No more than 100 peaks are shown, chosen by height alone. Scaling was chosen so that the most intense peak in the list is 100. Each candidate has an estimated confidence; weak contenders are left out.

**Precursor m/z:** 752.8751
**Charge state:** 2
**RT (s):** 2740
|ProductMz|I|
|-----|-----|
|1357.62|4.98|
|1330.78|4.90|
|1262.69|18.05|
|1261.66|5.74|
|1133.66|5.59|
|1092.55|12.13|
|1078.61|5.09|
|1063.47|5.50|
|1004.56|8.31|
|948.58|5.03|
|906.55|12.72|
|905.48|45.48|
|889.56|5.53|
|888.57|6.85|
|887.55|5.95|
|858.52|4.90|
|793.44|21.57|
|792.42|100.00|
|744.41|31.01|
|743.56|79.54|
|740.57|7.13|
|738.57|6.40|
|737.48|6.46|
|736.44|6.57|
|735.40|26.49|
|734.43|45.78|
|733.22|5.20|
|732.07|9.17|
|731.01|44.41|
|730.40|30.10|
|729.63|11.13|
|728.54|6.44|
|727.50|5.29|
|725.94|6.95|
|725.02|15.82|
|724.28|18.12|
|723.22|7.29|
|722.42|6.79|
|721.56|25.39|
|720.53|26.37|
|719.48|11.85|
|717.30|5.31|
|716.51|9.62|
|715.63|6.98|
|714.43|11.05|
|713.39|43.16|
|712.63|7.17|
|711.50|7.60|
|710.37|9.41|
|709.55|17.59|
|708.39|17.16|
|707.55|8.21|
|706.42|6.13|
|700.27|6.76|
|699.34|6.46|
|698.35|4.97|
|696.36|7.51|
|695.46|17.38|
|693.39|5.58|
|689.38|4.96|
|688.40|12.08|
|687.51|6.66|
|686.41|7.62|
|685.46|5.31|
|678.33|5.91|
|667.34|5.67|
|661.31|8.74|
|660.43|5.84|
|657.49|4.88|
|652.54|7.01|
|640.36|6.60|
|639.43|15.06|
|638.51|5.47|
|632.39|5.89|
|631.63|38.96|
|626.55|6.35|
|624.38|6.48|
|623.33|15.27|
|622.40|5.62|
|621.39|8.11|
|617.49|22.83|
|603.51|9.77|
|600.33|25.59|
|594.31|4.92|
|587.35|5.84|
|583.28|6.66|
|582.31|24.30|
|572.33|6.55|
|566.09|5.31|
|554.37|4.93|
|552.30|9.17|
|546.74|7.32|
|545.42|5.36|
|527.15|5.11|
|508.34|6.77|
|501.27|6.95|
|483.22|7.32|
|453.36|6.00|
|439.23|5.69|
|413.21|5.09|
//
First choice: (ac)-SIVEELC(cam)AWVEK (confidence 0.75)
Fragment ions: 572.33 -> a5; 582.31 -> b5-H2O; 583.28 -> b5-H2O+i; 600.33 -> b5; 631.63 -> y10²⁺; 685.46 -> a6; 688.40 -> y11²⁺; 695.46 -> b6-H2O; 696.36 -> b6-H2O+i; 713.39 -> b6; 714.43 -> b6+i; 743.56 -> parent-H2O²⁺; 792.42 -> y6; 793.44 -> y6+i; 887.55 -> y7-H2O; 905.48 -> y7; 906.55 -> y7+i; 1262.69 -> y10; 1357.62 -> y11-H2O

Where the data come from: The sample: run type: standard; material: synthetic tryptic peptide pool. Fragmentation by CID; spectra measured on Orbitrap Fusion ETD. MS2 resolution: low (0.5 m/z tolerance). The sample consists of synthetic peptides.